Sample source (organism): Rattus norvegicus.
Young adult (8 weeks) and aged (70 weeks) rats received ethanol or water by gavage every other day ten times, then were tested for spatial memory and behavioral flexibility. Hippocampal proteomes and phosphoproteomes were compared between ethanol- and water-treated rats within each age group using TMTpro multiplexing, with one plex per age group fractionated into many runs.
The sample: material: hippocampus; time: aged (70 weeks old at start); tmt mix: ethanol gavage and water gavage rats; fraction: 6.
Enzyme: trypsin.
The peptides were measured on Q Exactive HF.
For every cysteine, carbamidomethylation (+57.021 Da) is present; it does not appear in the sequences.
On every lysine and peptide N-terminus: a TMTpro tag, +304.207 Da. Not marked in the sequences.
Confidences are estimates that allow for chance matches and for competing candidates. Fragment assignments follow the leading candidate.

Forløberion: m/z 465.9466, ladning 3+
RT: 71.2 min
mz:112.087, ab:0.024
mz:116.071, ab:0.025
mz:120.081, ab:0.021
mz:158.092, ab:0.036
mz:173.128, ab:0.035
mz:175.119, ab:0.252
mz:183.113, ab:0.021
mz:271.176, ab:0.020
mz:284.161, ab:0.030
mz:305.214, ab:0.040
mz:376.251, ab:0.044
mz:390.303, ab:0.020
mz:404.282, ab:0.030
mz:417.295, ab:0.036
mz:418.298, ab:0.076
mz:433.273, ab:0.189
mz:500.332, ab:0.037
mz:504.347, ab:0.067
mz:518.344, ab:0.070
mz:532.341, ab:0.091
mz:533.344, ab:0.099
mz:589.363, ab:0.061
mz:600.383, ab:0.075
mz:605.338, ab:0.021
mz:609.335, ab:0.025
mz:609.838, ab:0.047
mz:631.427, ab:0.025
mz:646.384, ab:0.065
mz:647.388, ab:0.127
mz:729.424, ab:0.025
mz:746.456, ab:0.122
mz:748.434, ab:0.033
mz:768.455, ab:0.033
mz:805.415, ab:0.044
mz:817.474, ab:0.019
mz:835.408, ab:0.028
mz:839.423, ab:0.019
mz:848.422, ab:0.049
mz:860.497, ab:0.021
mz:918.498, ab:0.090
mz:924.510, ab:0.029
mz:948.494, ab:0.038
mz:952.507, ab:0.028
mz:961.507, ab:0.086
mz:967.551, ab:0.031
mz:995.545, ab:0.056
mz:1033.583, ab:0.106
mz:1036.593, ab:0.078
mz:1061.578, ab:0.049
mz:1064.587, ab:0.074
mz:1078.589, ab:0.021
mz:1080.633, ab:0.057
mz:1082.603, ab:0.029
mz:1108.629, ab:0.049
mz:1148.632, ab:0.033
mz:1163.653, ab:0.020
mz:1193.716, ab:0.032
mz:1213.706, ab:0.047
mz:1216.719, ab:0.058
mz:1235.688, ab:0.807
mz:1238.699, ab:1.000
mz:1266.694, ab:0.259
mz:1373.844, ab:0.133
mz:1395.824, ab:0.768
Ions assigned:
  175.119 y1
  600.383 y6
  418.298 b1
  924.510 b6
  995.545 b7
  1108.629 b8
  158.092 y1-NH3
  271.176 y2-NH3
  848.422 y8-NH3
  961.507 y9-NH3
  390.303 a1
  967.551 a7
  1080.633 a8
  1395.824 precursor
  112.087 R-NH3 immonium
  305.214 whole tag
Interpretation: IINEGAAILR with a sodium ion in place of a proton (+21.982 Da) (unlocalised)
Est. probability: 40%
Alternatives: other (60%)
Observed mass: 1394.818 Da